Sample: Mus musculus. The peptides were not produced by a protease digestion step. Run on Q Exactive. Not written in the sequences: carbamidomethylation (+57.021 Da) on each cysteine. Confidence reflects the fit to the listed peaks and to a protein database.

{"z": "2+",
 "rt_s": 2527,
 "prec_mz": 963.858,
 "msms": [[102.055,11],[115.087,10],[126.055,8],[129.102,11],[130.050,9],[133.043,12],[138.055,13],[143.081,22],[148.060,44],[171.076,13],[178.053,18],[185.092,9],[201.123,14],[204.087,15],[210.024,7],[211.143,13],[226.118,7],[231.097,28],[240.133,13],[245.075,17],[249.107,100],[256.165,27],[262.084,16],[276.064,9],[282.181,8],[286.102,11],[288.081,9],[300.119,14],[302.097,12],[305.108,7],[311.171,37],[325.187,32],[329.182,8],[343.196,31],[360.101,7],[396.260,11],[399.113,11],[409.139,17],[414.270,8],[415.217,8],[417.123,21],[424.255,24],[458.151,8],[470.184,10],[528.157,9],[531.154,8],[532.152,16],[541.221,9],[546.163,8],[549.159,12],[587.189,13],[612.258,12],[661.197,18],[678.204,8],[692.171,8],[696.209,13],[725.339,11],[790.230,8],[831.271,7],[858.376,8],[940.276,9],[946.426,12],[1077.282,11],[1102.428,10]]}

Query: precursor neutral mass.
In daltons, 1925.701, from (m/z − 1.00728) × 2.

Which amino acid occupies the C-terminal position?
E, that is, glutamate.

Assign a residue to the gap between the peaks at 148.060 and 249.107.
The gap comes to 101.047. The residue that fits is threonine (T), residue mass 101.048.

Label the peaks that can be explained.
ion	m/z
imm E	102.055
a2	115.087
y1-H2O	130.050
imm C(cam)	133.043
b2	143.081
y1	148.060
internal LS	201.123
y2-H2O	231.097
internal ED	245.075
y2	249.107
b3	256.165
internal CT	262.084
internal DC	276.064
internal GDD	288.081
internal DGE	302.097
b4-H2O	325.187
b4	343.196
internal DED	360.101
y3	409.139
internal LSVD	415.217
internal DGED	417.123
b5-H2O	424.255
y6-H2O	678.204
y6	696.209
b8-H2O	725.339
b9	858.376
y8	940.276

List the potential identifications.
AALSVDGEDEDEGDDCTE
Reliability: very strong, 99%
Other contenders: n/a